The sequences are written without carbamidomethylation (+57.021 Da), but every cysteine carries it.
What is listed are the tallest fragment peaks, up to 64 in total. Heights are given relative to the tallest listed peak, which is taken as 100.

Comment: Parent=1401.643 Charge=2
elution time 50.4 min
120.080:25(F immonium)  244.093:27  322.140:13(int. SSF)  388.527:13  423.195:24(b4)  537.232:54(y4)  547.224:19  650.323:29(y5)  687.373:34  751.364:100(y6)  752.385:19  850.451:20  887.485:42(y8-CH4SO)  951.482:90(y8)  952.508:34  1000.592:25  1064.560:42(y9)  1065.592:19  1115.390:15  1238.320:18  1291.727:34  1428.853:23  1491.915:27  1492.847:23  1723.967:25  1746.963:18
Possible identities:
- TSSFSSVTDSTMS(+79.97)LNIITVTLNM(+15.99)EK: 0.25
- TSSFSSVTDS(+79.97)TMSLNIITVTLNM(+15.99)EK: 0.10
- TSSFS(+79.97)SVTDSTMSLNIITVTLNM(+15.99)EK: 0.10
- TSSFSSVTDST(+79.97)MSLNIITVTLNM(+15.99)EK: 0.10
Neutral mass: 2801.271 Da

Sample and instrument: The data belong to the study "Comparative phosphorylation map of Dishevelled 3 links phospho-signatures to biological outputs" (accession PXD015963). The sample was obtained from Homo sapiens. Conditions of this sample: strain: HEK293T; material: cells, anti-FLAG immunoprecipitate (DVL3 gel band); genotype: FLAG-DVL3 overexpression; treatment: CK2α co-expression; extract: TiO2 phosphopeptide enrichment. The digesting enzyme was trypsin. Measured on LTQ Orbitrap Elite (HCD).